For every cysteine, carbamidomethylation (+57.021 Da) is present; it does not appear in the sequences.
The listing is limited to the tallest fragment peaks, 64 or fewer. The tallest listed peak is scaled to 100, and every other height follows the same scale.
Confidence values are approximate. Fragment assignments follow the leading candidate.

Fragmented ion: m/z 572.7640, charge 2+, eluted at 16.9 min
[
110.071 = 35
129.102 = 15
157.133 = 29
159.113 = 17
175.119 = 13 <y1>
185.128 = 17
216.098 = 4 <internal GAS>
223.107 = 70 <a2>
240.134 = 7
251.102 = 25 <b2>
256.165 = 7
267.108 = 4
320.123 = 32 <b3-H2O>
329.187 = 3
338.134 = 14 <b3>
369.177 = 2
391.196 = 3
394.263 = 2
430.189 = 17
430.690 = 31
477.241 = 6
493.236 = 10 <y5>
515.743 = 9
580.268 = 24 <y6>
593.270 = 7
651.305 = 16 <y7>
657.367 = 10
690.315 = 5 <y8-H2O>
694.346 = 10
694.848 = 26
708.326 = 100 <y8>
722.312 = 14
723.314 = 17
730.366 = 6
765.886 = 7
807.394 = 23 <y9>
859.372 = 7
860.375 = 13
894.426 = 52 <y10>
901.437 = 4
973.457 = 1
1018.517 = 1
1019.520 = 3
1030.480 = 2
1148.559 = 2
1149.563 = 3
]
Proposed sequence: SYSVGASGSSSR
Estimated confidence: 0.99
PTMs: none
Formula: C45H73N15O20
Calculated monoisotopic mass: 1143.5156 Da
Precursor error: -1.9 ppm
Matched intensity: 53%
Source protein: Cleavage and polyadenylation specificity factor subunit 7 (CPSF7, Q8N684)
Neutral mass: 1143.513 Da
Residues the ladder does not order: S1-Y2, G8-S11

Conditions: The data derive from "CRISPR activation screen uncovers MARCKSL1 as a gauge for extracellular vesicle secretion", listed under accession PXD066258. The sample under study is from Homo sapiens. Cleavage enzyme: trypsin. The fragments were produced by HCD.